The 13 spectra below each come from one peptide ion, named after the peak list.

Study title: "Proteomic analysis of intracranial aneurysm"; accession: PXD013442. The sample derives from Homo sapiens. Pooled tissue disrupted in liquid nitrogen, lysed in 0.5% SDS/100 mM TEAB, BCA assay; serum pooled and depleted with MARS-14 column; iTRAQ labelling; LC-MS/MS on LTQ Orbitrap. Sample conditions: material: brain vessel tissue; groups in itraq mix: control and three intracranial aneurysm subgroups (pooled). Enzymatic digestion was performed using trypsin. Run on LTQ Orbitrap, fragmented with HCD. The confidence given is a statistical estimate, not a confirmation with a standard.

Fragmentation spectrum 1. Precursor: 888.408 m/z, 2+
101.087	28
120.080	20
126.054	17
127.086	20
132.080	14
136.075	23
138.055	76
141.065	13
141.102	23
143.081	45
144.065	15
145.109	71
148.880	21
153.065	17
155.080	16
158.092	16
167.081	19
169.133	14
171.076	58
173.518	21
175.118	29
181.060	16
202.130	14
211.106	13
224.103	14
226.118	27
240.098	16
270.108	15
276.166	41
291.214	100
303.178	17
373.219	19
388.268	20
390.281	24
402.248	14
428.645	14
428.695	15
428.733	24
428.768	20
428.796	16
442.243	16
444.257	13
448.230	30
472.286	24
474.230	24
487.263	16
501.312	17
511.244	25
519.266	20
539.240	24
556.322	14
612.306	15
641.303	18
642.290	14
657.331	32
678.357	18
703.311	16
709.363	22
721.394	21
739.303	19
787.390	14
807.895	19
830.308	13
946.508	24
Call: (+144.10)-FSC(+57.02)MC(+57.02)PQGYQVVR
Estimated probability: 0.90
Explained peaks: 120.080 = F immonium; 136.075 = Y immonium; 145.109 = whole tag; 158.092 = y1-NH3; 175.118 = y1; 501.312 = y4; 511.244 = a3; 539.240 = b3; 721.394 = y6; 830.308 = b5; 946.508 = y8

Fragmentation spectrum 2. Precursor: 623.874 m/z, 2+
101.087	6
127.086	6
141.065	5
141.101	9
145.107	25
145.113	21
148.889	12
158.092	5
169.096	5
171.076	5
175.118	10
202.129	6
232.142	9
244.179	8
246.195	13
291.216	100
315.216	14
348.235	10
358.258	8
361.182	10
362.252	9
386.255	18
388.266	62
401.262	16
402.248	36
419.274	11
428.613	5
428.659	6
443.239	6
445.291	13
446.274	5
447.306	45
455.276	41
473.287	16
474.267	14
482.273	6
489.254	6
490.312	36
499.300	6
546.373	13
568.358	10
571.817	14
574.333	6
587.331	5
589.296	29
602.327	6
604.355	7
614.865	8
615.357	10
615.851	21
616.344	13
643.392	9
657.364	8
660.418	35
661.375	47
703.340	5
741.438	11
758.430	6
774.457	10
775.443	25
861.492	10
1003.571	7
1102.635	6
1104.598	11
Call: (+144.10)-VAASIGNAQK(+144.10)
Estimated probability: 0.99
Explained peaks: 244.179 = b1; 291.216 = y1; 315.216 = b2; 358.258 = a3; 386.255 = b3; 401.262 = y2-H2O; 402.248 = y2-NH3; 419.274 = y2; 445.291 = a4; 455.276 = b4-H2O; 473.287 = b4; 490.312 = y3; 568.358 = b5-H2O; 587.331 = y4-NH3; 604.355 = y4; 614.865 = p-H2O++; 615.357 = p-NH3++; 643.392 = b6; 661.375 = y5; 774.457 = y6; 861.492 = y7; 1003.571 = y9

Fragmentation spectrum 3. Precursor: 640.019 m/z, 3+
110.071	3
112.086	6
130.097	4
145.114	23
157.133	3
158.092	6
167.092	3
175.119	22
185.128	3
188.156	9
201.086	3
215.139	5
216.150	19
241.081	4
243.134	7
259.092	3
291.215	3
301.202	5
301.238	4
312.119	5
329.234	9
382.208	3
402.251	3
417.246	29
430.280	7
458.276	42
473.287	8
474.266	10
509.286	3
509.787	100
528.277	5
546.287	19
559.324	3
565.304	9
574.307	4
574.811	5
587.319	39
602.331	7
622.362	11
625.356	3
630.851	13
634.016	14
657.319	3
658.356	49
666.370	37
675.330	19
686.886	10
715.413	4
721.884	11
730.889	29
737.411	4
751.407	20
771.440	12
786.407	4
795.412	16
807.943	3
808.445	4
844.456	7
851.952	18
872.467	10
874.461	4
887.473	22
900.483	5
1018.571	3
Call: (+144.10)-ALEEALEAK(+144.10)EELER
Estimated probability: 0.99
Explained peaks: 112.086 = R-NH3 immonium; 157.133 = internal-AL-CO; 158.092 = y1-NH3; 175.119 = y1; 185.128 = internal-AL; 201.086 = internal-EA; 215.139 = internal-LE-CO; 216.150 = b1; 241.081 = internal-EE-H2O; 243.134 = internal-LE; 259.092 = internal-EE; 301.238 = a2; 329.234 = b2; 402.251 = internal-K(+144.10)E; 417.246 = y3; 430.280 = a3; 458.276 = b3; 473.287 = internal-EAK(+144.10); 474.266 = y6++; 509.787 = y7++; 528.277 = y4-H2O; 546.287 = y4; 559.324 = a4; 565.304 = y8-H2O++; 574.307 = y8++; 574.811 = y8++ iso1; 587.319 = b4; 602.331 = internal-EAK(+144.10)E; 622.362 = b9++; 630.851 = y9++; 634.016 = p-H2O+++; 657.319 = y5-H2O; 658.356 = b5; 666.370 = y10++; 675.330 = y5; 686.886 = b10++; 721.884 = y11-H2O++; 730.889 = y11++; 751.407 = b11++; 771.440 = b6; 786.407 = y12-H2O++; 795.412 = y12++; 807.943 = b12++; 808.445 = b12++ iso1; 851.952 = y13++; 872.467 = b13++; 900.483 = b7; 1018.571 = y7

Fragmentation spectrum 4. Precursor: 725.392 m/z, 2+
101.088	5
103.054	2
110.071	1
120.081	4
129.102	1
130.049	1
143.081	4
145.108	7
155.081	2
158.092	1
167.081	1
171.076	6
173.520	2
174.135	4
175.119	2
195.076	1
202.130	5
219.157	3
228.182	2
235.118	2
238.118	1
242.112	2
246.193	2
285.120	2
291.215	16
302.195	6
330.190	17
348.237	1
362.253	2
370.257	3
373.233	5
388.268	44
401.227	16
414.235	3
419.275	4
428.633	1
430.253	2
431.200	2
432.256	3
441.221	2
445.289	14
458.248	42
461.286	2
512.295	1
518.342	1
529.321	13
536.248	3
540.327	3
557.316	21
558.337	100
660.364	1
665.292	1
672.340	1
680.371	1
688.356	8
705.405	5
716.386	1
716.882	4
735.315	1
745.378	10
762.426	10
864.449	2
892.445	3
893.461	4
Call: (+144.10)-GQAGVMGFP(+15.99)GPK(+144.10)
Estimated probability: 0.99
Explained peaks: 120.081 = F immonium; 143.081 = internal-P(+15.99)G-CO; 145.108 = whole tag; 155.081 = internal-GP; 171.076 = internal-P(+15.99)G; 174.135 = a1; 202.130 = b1; 291.215 = y1; 302.195 = a2; 330.190 = b2; 370.257 = y2-H2O; 373.233 = a3; 388.268 = y2; 401.227 = b3; 430.253 = a4; 441.221 = b4-NH3; 445.289 = y3; 458.248 = b4; 529.321 = a5; 540.327 = y4-H2O; 557.316 = b5; 558.337 = y4; 660.364 = a6; 688.356 = b6; 705.405 = y5; 716.386 = p-H2O++; 716.882 = p-NH3++; 745.378 = b7; 762.426 = y6; 864.449 = a8; 892.445 = b8; 893.461 = y7

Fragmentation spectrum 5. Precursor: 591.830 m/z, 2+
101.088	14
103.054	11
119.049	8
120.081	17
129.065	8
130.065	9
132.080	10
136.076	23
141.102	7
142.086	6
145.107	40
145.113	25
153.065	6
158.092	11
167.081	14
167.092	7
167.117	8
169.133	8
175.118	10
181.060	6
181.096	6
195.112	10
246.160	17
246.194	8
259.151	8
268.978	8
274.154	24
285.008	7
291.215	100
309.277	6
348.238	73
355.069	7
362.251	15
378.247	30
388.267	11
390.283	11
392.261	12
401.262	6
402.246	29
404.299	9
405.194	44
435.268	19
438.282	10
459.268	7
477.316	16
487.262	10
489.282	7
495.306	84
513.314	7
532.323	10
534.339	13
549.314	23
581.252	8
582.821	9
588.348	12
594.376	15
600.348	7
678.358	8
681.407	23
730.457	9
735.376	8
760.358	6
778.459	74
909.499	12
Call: (+144.10)-EMPSVFGK(+144.10)
Estimated probability: 0.90
Explained peaks: 120.081 = F immonium; 246.160 = a1; 274.154 = b1; 291.215 = y1; 348.238 = y2; 405.194 = b2; 495.306 = y3; 582.821 = p-H2O++; 594.376 = y4; 681.407 = y5; 778.459 = y6; 909.499 = y7

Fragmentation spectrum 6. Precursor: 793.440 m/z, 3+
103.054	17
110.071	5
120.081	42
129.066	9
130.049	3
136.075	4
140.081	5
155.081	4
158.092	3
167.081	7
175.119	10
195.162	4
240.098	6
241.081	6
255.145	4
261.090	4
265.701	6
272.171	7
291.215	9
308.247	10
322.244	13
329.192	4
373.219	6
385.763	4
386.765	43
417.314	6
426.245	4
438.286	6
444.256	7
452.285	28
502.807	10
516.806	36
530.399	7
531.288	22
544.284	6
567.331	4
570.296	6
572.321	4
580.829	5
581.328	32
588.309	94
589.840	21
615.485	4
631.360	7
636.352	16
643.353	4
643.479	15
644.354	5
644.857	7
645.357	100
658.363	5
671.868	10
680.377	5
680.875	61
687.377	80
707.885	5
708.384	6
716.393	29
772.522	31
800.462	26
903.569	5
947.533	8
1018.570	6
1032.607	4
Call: (+144.10)-K(+144.10)LLEMEEQAAFLVGSATPR
Estimated probability: 0.99
Explained peaks: 120.081 = F immonium; 158.092 = y1-NH3; 175.119 = y1; 255.145 = y2-NH3; 261.090 = internal-EM; 265.701 = b2++; 272.171 = y2; 322.244 = b3++; 373.219 = y3; 386.765 = b4++; 417.314 = b1; 426.245 = y4-H2O; 444.256 = y4; 452.285 = b5++; 516.806 = b6++; 530.399 = b2; 531.288 = y5; 570.296 = y6-H2O; 572.321 = b7-H2O++; 581.328 = b7++; 588.309 = y6; 615.485 = a3; 636.352 = b8-H2O++; 643.479 = b3; 645.357 = b8++; 671.868 = b9-H2O++; 680.875 = b9++; 687.377 = y7; 707.885 = b10-NH3++; 708.384 = b10-NH3++ iso1; 716.393 = b10++; 772.522 = b4; 800.462 = y8; 903.569 = b5; 947.533 = y9; 1018.570 = y10; 1032.607 = b6

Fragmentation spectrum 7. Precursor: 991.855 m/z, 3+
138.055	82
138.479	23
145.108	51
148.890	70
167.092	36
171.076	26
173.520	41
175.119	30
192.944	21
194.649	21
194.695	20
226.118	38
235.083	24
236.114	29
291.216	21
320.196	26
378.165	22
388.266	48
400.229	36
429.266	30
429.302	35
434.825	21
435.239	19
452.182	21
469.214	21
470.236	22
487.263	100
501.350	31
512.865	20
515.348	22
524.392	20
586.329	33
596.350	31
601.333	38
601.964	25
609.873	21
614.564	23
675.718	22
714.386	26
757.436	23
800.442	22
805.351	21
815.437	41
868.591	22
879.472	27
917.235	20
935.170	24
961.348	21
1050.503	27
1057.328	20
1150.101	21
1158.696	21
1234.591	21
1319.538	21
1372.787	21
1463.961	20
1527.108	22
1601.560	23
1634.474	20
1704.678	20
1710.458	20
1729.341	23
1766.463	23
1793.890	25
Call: (+144.10)-VLEDRPLSDK(+144.10)GSGDSSQVTQVSPQR
Estimated probability: 0.90
Explained peaks: 145.108 = whole tag; 175.119 = y1; 400.229 = y3; 470.236 = y4-NH3; 487.263 = y4; 586.329 = y5; 601.333 = b4; 714.386 = y6; 757.436 = b5; 815.437 = y7; 879.472 = b14++

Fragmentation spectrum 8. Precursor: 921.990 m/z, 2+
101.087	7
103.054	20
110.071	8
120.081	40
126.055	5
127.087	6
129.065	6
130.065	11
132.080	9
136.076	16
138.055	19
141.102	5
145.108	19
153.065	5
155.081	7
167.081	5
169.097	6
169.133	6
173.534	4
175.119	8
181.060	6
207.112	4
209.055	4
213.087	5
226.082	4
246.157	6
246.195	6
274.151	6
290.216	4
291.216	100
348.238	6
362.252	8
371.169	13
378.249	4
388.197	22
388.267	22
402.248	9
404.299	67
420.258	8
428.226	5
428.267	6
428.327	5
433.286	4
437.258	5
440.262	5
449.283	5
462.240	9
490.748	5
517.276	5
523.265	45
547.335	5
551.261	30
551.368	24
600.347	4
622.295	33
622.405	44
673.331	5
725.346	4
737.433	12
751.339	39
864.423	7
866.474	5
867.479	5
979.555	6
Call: (+144.10)-ENYAELLEDAFLK(+144.10)
Estimated probability: 0.99
Explained peaks: 120.081 = F immonium; 136.076 = Y immonium; 145.108 = whole tag; 246.157 = a1; 274.151 = b1; 291.216 = y1; 371.169 = b2-NH3; 388.197 = b2; 404.299 = y2; 523.265 = a3; 551.261 = b3; 551.368 = y3; 622.295 = b4; 622.405 = y4; 737.433 = y5; 751.339 = b5; 864.423 = b6; 866.474 = y6; 867.479 = y6 iso1; 979.555 = y7

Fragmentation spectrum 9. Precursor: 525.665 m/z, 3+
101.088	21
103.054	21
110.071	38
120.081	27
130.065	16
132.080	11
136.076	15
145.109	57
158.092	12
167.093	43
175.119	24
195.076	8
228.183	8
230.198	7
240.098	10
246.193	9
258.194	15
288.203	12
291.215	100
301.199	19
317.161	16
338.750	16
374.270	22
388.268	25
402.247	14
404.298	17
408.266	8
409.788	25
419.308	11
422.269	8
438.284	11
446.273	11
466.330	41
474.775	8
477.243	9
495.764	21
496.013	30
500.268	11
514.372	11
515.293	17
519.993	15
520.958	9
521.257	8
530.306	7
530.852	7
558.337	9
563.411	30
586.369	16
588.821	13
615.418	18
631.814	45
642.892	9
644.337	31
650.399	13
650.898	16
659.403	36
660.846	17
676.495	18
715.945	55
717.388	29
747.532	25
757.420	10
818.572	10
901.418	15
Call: (+144.10)-IEQELAAIK(+144.10)K(+144.10)
Estimated probability: 0.99
Explained peaks: 145.109 = whole tag; 230.198 = a1; 258.194 = b1; 291.215 = y1; 338.750 = y3++; 374.270 = y4++; 409.788 = y5++; 466.330 = y6++; 515.293 = b3; 519.993 = p-NH3+++; 530.852 = y7++; 563.411 = y2; 586.369 = y8-NH3++; 642.892 = b9++; 644.337 = b4; 650.399 = y9-H2O++; 650.898 = y9-H2O++ iso1; 659.403 = y9++; 676.495 = y3; 747.532 = y4; 757.420 = b5; 818.572 = y5

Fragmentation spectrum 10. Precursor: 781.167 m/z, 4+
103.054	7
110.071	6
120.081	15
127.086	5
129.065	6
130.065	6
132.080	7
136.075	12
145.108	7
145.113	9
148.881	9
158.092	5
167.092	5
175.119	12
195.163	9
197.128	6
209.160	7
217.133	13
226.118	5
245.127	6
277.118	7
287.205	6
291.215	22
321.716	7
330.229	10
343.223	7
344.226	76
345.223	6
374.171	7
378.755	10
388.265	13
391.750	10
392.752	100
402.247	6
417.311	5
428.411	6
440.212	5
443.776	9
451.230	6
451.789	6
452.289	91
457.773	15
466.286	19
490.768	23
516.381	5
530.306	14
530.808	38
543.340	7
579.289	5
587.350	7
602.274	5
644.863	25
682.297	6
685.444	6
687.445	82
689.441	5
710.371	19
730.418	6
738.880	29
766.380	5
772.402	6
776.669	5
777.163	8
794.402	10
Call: (+144.10)-K(+144.10)VGNPFELDTQQGPQVDK(+144.10)EQFER
Estimated probability: 0.90
Explained peaks: 120.081 = F immonium; 158.092 = y1-NH3; 175.119 = y1; 209.160 = b1++; 226.118 = y3++; 277.118 = internal-FE; 287.205 = b3++; 344.226 = b4++; 374.171 = internal-PFE; 392.752 = b5++; 402.247 = internal-K(+144.10)E; 417.311 = b1; 451.230 = y3; 457.773 = b6-NH3++; 466.286 = b6++; 490.768 = y6++; 516.381 = b2; 530.306 = internal-K(+144.10)EQ; 530.808 = b7++; 579.289 = y4; 587.350 = b8++; 644.863 = b9++; 687.445 = b4; 710.371 = y10++; 738.880 = y11++; 776.669 = p-H2O++++; 794.402 = y12-NH3++

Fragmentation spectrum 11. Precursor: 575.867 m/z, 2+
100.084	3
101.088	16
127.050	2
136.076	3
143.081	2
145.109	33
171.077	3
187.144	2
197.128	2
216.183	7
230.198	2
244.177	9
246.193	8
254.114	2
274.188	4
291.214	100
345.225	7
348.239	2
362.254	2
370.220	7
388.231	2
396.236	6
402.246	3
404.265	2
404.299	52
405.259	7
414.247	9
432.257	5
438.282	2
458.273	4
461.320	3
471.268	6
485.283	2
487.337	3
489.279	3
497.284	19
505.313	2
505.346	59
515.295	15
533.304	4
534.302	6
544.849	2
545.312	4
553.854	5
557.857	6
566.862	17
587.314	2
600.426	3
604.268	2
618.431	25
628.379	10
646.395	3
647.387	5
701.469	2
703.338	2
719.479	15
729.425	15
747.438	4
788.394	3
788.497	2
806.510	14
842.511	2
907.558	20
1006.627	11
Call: (+144.10)-VTSTLTIK(+144.10)
Estimated probability: 0.99
Explained peaks: 145.109 = whole tag; 216.183 = a1; 244.177 = b1; 274.188 = y1-NH3; 291.214 = y1; 345.225 = b2; 404.265 = a3; 404.299 = y2; 414.247 = b3-H2O; 432.257 = b3; 487.337 = y3-H2O; 505.313 = a4; 505.346 = y3; 515.295 = b4-H2O; 533.304 = b4; 566.862 = p-H2O++; 600.426 = y4-H2O; 618.431 = y4; 628.379 = b5-H2O; 646.395 = b5; 701.469 = y5-H2O; 719.479 = y5; 729.425 = b6-H2O; 747.438 = b6; 788.497 = y6-H2O; 806.510 = y6; 842.511 = b7-H2O; 907.558 = y7

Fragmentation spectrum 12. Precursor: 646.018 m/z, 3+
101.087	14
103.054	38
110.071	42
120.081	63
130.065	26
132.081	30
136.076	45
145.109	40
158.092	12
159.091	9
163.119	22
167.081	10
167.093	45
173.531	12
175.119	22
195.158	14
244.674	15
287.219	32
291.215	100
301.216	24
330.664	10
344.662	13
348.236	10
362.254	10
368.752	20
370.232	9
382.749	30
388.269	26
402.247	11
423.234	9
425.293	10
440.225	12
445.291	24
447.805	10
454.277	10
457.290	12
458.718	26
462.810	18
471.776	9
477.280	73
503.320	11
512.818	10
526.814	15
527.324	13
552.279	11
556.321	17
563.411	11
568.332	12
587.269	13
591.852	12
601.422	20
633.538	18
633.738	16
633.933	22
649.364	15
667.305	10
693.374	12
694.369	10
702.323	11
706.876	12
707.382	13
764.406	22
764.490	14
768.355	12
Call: (+144.10)-K(+144.10)ALYLQYTDETFR
Estimated probability: 0.99
Explained peaks: 120.081 = F immonium; 136.076 = Y immonium; 145.109 = whole tag; 158.092 = y1-NH3; 175.119 = y1; 244.674 = b2++; 301.216 = b3++; 382.749 = b4++; 423.234 = y3; 503.320 = b6++; 552.279 = y4; 601.422 = b3; 667.305 = y5; 764.490 = b4; 768.355 = y6

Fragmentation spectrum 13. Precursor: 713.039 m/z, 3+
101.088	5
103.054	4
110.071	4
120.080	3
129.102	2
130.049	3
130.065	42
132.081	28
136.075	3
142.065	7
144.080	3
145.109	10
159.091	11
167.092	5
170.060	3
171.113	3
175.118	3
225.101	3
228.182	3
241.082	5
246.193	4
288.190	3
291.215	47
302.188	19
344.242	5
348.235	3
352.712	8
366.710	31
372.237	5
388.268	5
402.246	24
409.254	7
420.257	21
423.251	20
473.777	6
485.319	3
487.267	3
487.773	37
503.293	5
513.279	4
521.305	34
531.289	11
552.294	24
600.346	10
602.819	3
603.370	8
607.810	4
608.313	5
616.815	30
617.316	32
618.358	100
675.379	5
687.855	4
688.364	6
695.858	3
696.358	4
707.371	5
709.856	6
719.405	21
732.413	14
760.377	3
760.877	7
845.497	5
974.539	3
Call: (+144.10)-K(+144.10)GEELEEEWTPTEK(+144.10)
Estimated probability: 0.99
Explained peaks: 145.109 = whole tag; 159.091 = W immonium; 291.215 = y1; 302.188 = b3++; 366.710 = b4++; 402.246 = y2-H2O; 420.257 = y2; 423.251 = b5++; 487.773 = b6++; 503.293 = y3-H2O; 521.305 = y3; 552.294 = b7++; 600.346 = y4-H2O; 603.370 = b3; 607.810 = b8-H2O++; 608.313 = b8-H2O++ iso1; 616.815 = b8++; 617.316 = b8++ iso1; 618.358 = y4; 709.856 = b9++; 719.405 = y5; 732.413 = b4; 760.377 = b10++; 845.497 = b5; 974.539 = b6